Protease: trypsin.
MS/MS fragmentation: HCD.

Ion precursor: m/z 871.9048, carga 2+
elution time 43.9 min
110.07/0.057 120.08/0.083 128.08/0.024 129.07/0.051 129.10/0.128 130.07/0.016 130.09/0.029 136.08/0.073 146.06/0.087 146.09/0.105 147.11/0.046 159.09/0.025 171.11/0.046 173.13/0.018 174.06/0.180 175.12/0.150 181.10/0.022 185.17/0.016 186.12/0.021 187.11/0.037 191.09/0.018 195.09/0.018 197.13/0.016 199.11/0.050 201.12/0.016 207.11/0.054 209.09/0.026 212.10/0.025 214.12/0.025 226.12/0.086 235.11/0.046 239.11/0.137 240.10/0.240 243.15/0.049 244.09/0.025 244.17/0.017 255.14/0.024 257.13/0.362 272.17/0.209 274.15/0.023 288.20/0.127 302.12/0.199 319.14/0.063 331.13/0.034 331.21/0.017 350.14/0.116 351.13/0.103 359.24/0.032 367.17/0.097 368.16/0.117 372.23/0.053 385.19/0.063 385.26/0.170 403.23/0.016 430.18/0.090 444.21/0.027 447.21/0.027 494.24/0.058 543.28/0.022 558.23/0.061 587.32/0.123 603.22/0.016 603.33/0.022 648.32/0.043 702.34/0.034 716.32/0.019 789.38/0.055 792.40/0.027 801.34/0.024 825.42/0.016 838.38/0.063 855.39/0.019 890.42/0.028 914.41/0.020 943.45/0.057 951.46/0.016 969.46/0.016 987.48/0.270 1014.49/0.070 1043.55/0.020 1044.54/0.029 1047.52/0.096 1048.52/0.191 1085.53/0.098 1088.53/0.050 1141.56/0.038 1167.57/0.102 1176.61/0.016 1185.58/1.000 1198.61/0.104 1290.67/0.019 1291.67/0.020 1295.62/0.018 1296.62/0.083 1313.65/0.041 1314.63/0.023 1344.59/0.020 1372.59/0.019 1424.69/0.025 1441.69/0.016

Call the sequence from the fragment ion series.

Precursor: m/z 871.9048; charge: 2+; neutral mass: 1741.795 Da.

y ions: C-terminus first, starting mass water plus a proton (19.018):
y1 175.12: +156.10 = R
y2 272.17: +97.05 = P
y3 385.26: +113.09 = L/I
y5 587.32: +202.06 = possibly A + M, or C + V, or D + S (order not shown)
y6 702.34: +115.02 = D
y7 789.38: +87.04 = S
y8 890.42: +101.04 = T
y9 987.48: +97.06 = P
y10 1088.53: +101.05 = T
y11 1185.58: +97.05 = P
y12 1313.65: +128.07 = Q
y13 1441.69: +128.04 = Q
Intact peptide (MH+) less the final y ion: 301.11 = possibly D + W (order not shown)

Take a proton (1.007) as the start and read the b series from the N-terminus:
b1 174.06: +173.05 = M with the terminal +42.01
b2 302.12: +128.06 = Q
b3 430.18: +128.06 = Q
b4 558.23: +128.05 = Q

Sequence with mass gaps: (+42.01)-MQQQPTPTSD[202.06]LPR. Read L as L or I.

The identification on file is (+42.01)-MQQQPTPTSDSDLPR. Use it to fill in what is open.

SD accounts for the 202.06 gap (calc. 202.059).
Its calculated mass is 1741.794 Da, and the precursor gives 1741.795.

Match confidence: confident, 99%
Peak labels: y1 (175.12); y2 (272.17); y3 (385.26); y5 (587.32); y6 (702.34); y7 (789.38); y8 (890.42); y9 (987.48); y9++ (494.24); y10 (1088.53); y11 (1185.58); y12 (1313.65); y13 (1441.69); b1 (174.06); b2 (302.12); b3 (430.18); b4 (558.23); y2-NH3 (255.14); y11-H2O (1167.57); y12-H2O (1295.62); y12-NH3 (1296.62); y12-H2O++ (648.32); a1 (146.06); internal PT-CO (171.11); internal PT-H2O (181.10); internal PT (199.11); internal QP (226.12); internal QQ (257.13); internal QQQ (385.19); internal PTSDSD (603.22)